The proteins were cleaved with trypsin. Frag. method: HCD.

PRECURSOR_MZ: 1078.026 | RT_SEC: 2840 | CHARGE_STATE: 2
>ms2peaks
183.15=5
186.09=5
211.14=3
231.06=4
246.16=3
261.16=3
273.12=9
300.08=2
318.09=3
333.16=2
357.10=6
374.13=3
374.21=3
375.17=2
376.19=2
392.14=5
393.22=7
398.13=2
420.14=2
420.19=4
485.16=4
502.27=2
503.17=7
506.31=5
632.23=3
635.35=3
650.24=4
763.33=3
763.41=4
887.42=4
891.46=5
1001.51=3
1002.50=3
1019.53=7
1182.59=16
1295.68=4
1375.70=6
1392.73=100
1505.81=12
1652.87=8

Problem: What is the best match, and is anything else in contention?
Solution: DDSGQFLPIYQQQEIFAR
Posterior probability: 0.99

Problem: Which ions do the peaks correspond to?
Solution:
* 1392.73 = y11
* 1182.59 = y9
* 1505.81 = y12
* 273.12 = int SGQ
* 1652.87 = y13
* 393.22 = y3
* 1019.53 = y8
* 503.17 = b5
* 1375.70 = y11-NH3
* 357.10 = b4-H2O
* 186.09 = int GQ
* 183.15 = int LP-CO
* 506.31 = y4
* 891.46 = y7
* 420.19 = int YQQ
* 231.06 = b2
* 1295.68 = y10
* 650.24 = b6
* 763.41 = y6
* 485.16 = b5-H2O
* 211.14 = int LP
* 318.09 = b3
* 246.16 = y2
* 635.35 = y5
* 374.21 = int PIY
* 632.23 = b6-H2O
* 763.33 = b7
* 1002.50 = y8-NH3
* 1001.51 = y8-H2O
* 261.16 = int FL
* 333.16 = int GQF
* 502.27 = int PIYQ
* 300.08 = b3-H2O

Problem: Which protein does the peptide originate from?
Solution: Pyruvate, phosphate dikinase (ppd, Q8KBV0), residues 823 to 840.

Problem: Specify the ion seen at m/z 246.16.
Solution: At m/z 246.16: y2, corresponding to the last 2 residues (AR), charge 1+.